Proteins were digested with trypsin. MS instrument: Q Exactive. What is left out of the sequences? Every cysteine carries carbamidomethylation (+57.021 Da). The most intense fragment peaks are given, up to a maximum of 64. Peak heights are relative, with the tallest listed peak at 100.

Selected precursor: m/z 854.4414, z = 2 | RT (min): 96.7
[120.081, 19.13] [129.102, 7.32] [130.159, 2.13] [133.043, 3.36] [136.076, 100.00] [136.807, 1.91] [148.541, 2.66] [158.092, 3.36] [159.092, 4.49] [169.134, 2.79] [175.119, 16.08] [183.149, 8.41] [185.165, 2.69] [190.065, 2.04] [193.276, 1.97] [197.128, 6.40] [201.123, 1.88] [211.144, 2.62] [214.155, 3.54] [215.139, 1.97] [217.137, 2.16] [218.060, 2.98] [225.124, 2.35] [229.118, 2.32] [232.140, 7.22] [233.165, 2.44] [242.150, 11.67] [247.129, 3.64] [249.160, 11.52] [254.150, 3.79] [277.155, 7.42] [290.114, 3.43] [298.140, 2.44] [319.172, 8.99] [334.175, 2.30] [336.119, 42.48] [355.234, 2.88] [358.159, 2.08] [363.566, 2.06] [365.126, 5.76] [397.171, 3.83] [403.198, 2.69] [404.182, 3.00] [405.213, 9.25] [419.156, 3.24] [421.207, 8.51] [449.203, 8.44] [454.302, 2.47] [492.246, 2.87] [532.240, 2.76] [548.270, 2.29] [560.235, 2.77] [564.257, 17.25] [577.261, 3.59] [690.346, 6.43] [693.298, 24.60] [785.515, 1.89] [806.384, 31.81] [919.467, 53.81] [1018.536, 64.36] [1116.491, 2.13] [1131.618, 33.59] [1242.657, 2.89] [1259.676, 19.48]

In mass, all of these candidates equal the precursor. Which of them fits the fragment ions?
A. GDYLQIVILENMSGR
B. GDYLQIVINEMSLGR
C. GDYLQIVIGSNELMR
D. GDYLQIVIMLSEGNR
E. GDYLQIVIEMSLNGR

Answer A: GDYLQIVILENMSGR.

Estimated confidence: 0.99
Ions assigned:
| m/z | ion |
|---|---|
| 136.08 | immonium Y |
| 1018.54 | y9 |
| 919.47 | y8 |
| 336.12 | b3 |
| 1131.62 | y10 |
| 806.38 | y7 |
| 693.30 | y6 |
| 1259.68 | y11 |
| 564.26 | y5 |
| 175.12 | y1 |
| 242.15 | int. LQ |
| 249.16 | int. YL-CO |
| 405.21 | int. YLQ |
| 319.17 | y3 |
| 421.21 | a4 |
| 449.20 | b4 |
| 277.16 | int. YL |
| 232.14 | y2 |
| 690.35 | b6 |
| 577.26 | b5 |
| 214.16 | int. LQ-CO |
| 158.09 | y1-NH3 |
| 1242.66 | y11-NH3 |
| 355.23 | int. LQI |
| 560.24 | b5-NH3 |
| 454.30 | int. LQIV |